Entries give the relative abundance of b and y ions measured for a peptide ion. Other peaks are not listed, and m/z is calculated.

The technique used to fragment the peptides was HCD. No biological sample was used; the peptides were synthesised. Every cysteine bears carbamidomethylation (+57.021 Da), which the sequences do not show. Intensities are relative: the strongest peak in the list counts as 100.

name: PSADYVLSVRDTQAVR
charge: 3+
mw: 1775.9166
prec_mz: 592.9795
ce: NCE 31
# MZ	I(rel)	annotation
175.1190	5	y1
185.0921	9	b2
256.1292	2	b3
371.1561	5	b4
516.2833	3	y9^2
572.8253	8	y10^2
574.3307	5	y5
622.3595	8	y11^2
689.3577	2	y6
703.8912	25	y12^2
761.4046	22	y13^2
796.9232	50	y14^2
840.4392	100	y15^2

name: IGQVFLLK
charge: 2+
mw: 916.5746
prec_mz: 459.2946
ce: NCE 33
# MZ	I(rel)	annotation
147.1128	57	y1
171.1128	22	b2
260.1969	47	y2
299.1714	14	b3
373.2809	32	y3
398.2398	7	b4
520.3494	30	y4
545.3082	19	b5
619.4178	21	y5
747.4763	16	y6
804.4978	100	y7

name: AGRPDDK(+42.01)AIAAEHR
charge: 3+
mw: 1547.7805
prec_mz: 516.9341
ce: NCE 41
# MZ	I(rel)	annotation
129.0659	10	b2
175.1190	73	y1
285.1670	25	b3
312.1779	71	y2
391.6932	17	b7^2
441.2205	13	y3
497.2467	30	b5
512.2576	35	y4
583.2947	100	y5
584.2913	17	y10^2
612.2736	80	b6
696.3787	35	y6
767.4158	16	y7
782.3792	44	b7
853.4163	38	b8

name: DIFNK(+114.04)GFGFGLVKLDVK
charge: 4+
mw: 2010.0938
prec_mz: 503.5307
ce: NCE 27
# MZ	I(rel)	annotation
147.1128	18	y1
229.1183	38	b2
246.1812	80	y2
376.1867	4	b3
436.2842	4	y8^2
474.2922	5	y4
507.9644	8	y13^3
509.8184	5	y9^2
538.3292	41	y10^2
545.9788	11	y14^3
589.3139	10	b15^3
595.0016	100	y15^3
611.8633	22	y11^2
640.3741	66	y12^2
701.4556	6	y6
761.4431	20	y13^2
769.4117	26	b13^2
871.5612	8	y8

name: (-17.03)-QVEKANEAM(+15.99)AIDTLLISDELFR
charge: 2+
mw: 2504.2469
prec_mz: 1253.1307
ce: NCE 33
# MZ	I(rel)	annotation
175.1190	42	y1
211.1077	6	b2
322.1874	15	y2
340.1503	6	b3
435.2714	27	y3
468.2453	17	b4
539.2824	85	b5
564.3140	76	y4
653.3253	35	b6
679.3409	21	y5
766.3730	100	y6
782.3679	23	b7
853.4050	16	b8
879.4570	48	y7
992.5411	46	y8
1000.4404	7	b9
1071.4775	6	b10
1092.5406	3	b20^2
1105.6252	18	y9
1184.5616	7	b11
1206.6729	45	y10
1299.5885	10	b12
1321.6998	51	y11
1434.7838	25	y12
1505.8210	30	y13
1513.7203	4	b14
1652.8564	7	y14
1723.8936	7	y15